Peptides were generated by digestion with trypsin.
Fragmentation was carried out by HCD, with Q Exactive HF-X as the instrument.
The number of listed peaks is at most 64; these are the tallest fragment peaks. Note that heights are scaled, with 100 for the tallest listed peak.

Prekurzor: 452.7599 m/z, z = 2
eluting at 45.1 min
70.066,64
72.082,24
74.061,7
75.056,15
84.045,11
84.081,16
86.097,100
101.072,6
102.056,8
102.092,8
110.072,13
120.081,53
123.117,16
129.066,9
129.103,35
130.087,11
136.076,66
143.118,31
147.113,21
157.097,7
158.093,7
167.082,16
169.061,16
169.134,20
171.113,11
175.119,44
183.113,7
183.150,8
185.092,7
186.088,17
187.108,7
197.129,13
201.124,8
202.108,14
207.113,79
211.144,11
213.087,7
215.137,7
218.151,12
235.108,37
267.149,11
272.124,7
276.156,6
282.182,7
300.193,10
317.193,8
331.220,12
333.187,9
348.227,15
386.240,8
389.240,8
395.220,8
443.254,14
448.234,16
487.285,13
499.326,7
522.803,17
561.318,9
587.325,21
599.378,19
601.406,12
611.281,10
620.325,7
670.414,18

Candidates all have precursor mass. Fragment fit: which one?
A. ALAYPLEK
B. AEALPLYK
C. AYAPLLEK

Which one? C, AYAPLLEK.

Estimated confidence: high
Ion assignments: 147.11 y1 | 276.16 y2 | 389.24 y3 | 599.38 y5 | 300.19 y5^2+ | 670.41 y6 | 235.11 b2 | 129.10 y1-H2O | 130.09 y1-NH3 | 207.11 a2 | 282.18 internal APL | 70.07 imm P | 84.05 imm E-H2O | 84.08 imm K-NH3 | 86.10 imm L/I | 102.06 imm E | 136.08 imm Y